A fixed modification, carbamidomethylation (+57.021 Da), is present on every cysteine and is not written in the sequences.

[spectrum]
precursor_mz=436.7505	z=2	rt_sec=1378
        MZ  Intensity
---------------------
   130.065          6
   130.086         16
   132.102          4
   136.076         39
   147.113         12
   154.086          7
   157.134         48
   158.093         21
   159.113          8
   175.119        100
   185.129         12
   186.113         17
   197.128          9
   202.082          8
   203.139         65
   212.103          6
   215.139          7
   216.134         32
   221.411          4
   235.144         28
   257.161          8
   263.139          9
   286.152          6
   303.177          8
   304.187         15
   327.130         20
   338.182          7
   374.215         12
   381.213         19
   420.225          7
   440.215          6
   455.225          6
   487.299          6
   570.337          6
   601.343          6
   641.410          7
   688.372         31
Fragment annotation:
157.134  a2
158.093  y1-17
175.119  y1
185.129  b2
286.152  y2-17
303.177  y2
374.215  y3
487.299  y4
601.343  y5
688.372  y6
Peptide call: ALSNLAQR (confident, 99%)
Mods: none
Calculated mass: 871.4876 Da
Error: -1.3 ppm
Share of listed intensity explained: 40%
Bond coverage: 6 of 7
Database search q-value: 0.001
Taxon: Equus caballus
Observed mass: 871.486 Da
Order not fixed by the main ion series: A1-L2

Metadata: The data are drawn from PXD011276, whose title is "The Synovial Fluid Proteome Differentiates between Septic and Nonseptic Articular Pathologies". In terms of species, the sample is from Equus caballus. Proteins were proteolysed with trypsin. For these measurements the instrument was Q Exactive.